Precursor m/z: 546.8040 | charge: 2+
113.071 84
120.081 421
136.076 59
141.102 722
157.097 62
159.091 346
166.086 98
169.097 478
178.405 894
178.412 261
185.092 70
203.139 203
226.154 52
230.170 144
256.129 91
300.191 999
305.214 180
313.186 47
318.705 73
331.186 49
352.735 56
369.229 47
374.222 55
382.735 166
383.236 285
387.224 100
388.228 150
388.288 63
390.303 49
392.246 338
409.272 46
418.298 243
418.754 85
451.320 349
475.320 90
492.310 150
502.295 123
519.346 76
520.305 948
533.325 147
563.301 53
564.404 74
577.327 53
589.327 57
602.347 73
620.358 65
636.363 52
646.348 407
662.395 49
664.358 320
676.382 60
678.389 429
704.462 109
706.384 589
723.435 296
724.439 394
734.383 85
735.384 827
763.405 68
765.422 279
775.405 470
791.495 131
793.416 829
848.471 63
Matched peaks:
  203.139 y2 +AL
  300.191 y3 +P
  387.224 y4 +S
  392.246 b1 +[+304.2071]-S
  520.305 b2 +Q
  706.384 b3 +W
  793.416 b4 +S
  502.295 b2-H2O
  775.405 b4-H2O
  492.310 a2
  678.389 a3
  765.422 a4
  256.129 internal-SPA
  159.091 immonium W
  305.214 intact tag
First choice: [+304.2071]-SQWSPAL
Confidence: 0.95
Calculated mass: 1091.5936 Da
Backbone bonds with an ion: 5 of 6
Specificity: one end was not made by the enzyme
Order taken from the database: A6-L7

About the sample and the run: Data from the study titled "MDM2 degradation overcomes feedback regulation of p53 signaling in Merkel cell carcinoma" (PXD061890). The specimen is from Homo sapiens. enzyme=trypsin. Peptides were fragmented with HCD and the spectra were recorded on Orbitrap Fusion Lumos.